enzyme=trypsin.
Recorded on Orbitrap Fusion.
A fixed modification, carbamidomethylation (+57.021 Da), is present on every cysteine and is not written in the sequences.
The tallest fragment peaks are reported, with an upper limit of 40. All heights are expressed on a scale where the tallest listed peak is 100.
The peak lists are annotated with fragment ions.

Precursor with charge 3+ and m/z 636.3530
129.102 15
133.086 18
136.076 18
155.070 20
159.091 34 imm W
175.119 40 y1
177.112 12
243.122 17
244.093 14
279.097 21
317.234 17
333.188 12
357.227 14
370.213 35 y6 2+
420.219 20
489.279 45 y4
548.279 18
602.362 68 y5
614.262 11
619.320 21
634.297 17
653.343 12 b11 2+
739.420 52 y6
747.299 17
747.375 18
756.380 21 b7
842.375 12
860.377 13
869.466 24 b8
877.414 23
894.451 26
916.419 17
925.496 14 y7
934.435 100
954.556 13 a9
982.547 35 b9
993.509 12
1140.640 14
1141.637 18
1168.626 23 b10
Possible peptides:
* MSQRPVGILWHLLSNR (probable, 90%)
Chemical formula: C85H139N27O21S
Calculated mass: 1906.0360 Da
Error: +0.6 ppm
Bonds covered: 7 of 15
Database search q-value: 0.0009
Residues the ladder does not order: M1-G7, L13-N15
Likely co-fragmented peptide: DQGSMLDLIGGGSQQSASR (3+, m/z 636.30): b2 244.093, y3 333.188, y4 420.219, y5 548.279, b7 747.299, b8 860.377, y9 877.414, y10 934.435